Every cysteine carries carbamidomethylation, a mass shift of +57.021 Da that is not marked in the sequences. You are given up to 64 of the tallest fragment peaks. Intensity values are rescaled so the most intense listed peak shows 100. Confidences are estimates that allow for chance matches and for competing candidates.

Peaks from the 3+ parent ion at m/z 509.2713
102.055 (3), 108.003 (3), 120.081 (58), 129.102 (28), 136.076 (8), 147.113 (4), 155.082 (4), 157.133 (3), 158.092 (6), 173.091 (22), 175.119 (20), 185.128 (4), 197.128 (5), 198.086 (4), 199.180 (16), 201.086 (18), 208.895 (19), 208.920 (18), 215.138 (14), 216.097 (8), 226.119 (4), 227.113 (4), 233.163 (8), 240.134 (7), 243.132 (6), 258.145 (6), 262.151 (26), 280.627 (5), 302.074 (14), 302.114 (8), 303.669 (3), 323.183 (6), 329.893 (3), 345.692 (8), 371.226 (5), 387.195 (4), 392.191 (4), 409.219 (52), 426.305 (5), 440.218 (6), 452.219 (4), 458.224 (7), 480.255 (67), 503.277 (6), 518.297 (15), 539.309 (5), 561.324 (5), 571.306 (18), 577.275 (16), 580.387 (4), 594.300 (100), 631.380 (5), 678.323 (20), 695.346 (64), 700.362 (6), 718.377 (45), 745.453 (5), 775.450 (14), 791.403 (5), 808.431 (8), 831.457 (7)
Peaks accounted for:
594.300	y5
480.255	y4
695.346	y6
120.081	immonium F
409.219	y3
718.377	b6
262.151	y2
173.091	a2
678.323	y6-NH3
175.119	y1
571.306	b5
201.086	b2
577.275	y5-NH3
518.297	int KELF
215.138	int LT
808.431	y7
216.097	int TN
831.457	b7
240.134	int EK-H2O
458.224	b4
700.362	b6-H2O
258.145	int EK
243.132	int EL
440.218	b4-H2O
158.092	y1-NH3
791.403	y7-NH3
371.226	int KEL
197.128	int LT-H2O
392.191	y3-NH3
198.086	int TN-H2O
102.055	immonium E
Interpretation: AEKELFLTNAFSR (secure)
Error: -1.0 ppm
Intensity explained: 74%
Backbone bonds with an ion: 10 of 12
Observed mass: 1524.792 Da
Order not shown by the fragments: A1-E2, K3-E4

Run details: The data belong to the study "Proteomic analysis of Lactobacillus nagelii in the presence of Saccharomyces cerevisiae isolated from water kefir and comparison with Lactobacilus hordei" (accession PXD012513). Sample details: organism: Liquorilactobacillus hordei; strain: TMW 1.1822; material: whole culture cells; treatment: none (single culture); time: 10 hour; medium: water kefir medium. Peptides were generated by digestion with trypsin. The mass spectrometer used was Q Exactive HF, with HCD as the fragmentation method.